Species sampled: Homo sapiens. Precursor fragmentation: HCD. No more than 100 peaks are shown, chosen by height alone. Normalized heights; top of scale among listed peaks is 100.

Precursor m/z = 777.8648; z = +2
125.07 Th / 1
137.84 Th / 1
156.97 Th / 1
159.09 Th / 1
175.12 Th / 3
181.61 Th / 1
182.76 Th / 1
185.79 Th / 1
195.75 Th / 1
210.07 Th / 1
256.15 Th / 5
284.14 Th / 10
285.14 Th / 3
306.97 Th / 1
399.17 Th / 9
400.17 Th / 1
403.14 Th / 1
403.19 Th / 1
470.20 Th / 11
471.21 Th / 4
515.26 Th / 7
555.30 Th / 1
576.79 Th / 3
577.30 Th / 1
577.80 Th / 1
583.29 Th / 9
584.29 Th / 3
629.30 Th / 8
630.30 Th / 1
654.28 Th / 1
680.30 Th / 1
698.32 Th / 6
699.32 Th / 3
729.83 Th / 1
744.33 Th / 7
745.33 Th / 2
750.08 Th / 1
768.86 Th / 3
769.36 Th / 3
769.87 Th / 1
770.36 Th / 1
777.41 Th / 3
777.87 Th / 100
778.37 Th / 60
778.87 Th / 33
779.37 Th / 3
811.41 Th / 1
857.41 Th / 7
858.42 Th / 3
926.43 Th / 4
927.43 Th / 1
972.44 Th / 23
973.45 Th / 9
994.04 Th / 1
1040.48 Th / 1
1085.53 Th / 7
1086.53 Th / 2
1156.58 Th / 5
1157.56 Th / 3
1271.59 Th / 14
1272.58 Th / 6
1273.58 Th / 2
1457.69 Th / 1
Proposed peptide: PWDAIDLDNPQDR
Match probability: 99%
Close rivals: -
Chemical formula: C67H99N19O24
Monoisotopic mass: 1553.7110 Da
Error: +2.6 ppm
Intensity explained: 91%
From protein: Signal transducer and activator of transcription 5A (STAT5A, P42229)
What each peak is: W immonium at 159.09; y1 at 175.12; a2 at 256.15; b2 at 284.14; b2+i at 285.14; b3 at 399.17; b3+i at 400.17; b4 at 470.20; b4+i at 471.21; y4 at 515.26; a5 at 555.30; b5 at 583.29; b5+i at 584.29; y5 at 629.30; y5+i at 630.30; b6-H2O at 680.30; b6 at 698.32; y6 at 744.33; y6+i at 745.33; prec-H2O^2 at 768.86; prec^2 at 777.87; prec^2+i at 778.37; prec^2+2i at 778.87; prec^2+3i at 779.37; b7 at 811.41; y7 at 857.41; y7+i at 858.42; b8 at 926.43; b8+i at 927.43; y8 at 972.44; y8+i at 973.45; b9 at 1040.48; y9 at 1085.53; y9+i at 1086.53; y10 at 1156.58; y11 at 1271.59; y12 at 1457.69